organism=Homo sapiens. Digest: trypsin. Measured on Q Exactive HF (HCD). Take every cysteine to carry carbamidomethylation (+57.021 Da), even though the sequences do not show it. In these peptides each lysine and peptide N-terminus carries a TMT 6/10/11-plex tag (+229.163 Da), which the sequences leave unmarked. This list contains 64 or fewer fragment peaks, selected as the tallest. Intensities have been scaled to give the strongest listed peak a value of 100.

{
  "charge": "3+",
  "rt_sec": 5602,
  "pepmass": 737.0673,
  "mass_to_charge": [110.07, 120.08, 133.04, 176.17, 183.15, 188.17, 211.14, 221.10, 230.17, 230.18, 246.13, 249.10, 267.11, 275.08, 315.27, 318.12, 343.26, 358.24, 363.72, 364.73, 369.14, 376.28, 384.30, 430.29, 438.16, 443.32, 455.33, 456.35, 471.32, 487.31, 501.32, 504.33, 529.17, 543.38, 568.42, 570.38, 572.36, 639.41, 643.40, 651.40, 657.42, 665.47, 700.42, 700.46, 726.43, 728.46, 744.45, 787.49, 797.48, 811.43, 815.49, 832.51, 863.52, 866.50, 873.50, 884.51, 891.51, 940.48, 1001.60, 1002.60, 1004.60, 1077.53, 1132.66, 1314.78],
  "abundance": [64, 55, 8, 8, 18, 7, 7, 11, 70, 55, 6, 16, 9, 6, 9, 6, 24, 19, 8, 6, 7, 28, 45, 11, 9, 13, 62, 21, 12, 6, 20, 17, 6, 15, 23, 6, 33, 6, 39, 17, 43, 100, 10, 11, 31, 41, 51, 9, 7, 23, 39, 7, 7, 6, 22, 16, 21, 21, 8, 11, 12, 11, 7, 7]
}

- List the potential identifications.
  ISAAATFIQHECFQK
Probability: 99%

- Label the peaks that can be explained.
  110.07 Imm-H | 120.08 Imm-F | 133.04 Imm-C(cam) | 230.17 whole tag | 376.28 y1 | 430.29 b2 | 487.31 y2-NH3 | 501.32 b3 | 504.33 y2 | 572.36 b4 | 643.40 b5 | 651.40 y3 | 726.43 b6-H2O | 744.45 b6 | 811.43 y4 | 863.52 a7 | 873.50 b7-H2O | 891.51 b7 | 940.48 y5 | 1004.60 b8 | 1077.53 y6 | 1132.66 b9

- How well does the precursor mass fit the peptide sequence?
  Calculated m/z 737.0662 implies an error of +1.5 ppm.

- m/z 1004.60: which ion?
  At m/z 1004.60: b8, corresponding to the first 8 residues (ISAAATFI), charge 1+.

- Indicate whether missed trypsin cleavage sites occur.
  No, none.